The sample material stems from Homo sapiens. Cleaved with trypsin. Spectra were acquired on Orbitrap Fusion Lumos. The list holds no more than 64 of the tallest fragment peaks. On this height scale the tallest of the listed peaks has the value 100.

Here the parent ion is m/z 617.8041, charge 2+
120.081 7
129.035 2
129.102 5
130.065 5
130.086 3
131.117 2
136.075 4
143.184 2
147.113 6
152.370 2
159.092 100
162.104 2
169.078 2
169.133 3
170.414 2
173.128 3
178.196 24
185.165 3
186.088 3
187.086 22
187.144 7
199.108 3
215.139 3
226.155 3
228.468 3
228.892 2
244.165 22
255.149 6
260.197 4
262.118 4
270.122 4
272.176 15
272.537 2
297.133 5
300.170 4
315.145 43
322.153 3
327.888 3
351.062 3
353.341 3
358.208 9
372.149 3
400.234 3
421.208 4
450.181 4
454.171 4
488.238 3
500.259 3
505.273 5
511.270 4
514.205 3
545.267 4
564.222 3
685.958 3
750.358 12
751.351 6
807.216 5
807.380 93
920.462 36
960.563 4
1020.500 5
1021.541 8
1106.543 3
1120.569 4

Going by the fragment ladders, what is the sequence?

A precursor at m/z 617.8041 with charge 2+ means a neutral mass of 1233.594 Da.

The y ions, taken from the C-terminus, build up from water plus a proton (19.018):
y1 147.113: +128.095 = K
y2 244.165: +97.052 = P
y3 358.208: +114.043 = N
y4 505.273: +147.065 = F
y6 750.358: +245.085 = a gap that fits M + N (order open)
y7 807.380: +57.022 = G
y8 920.462: +113.082 = L/I
y9 1106.543: +186.081 = W
Remainder from the last y ion to MH+: 128.06 = a gap that fits Q, or A + G (order open)

From these steps alone: {128.06}WLG{245.085}FNPK. I and L are not distinguished.

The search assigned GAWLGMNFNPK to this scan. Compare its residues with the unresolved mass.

128.06: GA, 128.059 by calculation
245.085: MN, 245.083 by calculation
Whole peptide: calculated 1233.596 Da, measured 1233.594.

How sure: 0.99
Annotated peaks: immonium F at 120.081, y1-H2O at 129.102, y1-NH3 at 130.086, y1 at 147.113, immonium W at 159.092, y2-H2O at 226.155, y2 at 244.165, int(NF) at 262.118, int(WL-CO) at 272.176, b3-H2O at 297.133, int(WL) at 300.170, b3 at 315.145, y3 at 358.208, int(GMNF) at 450.181, y4 at 505.273, y9-NH3²⁺ at 545.267, y6 at 750.358, y7 at 807.380, y8 at 920.462, y9 at 1106.543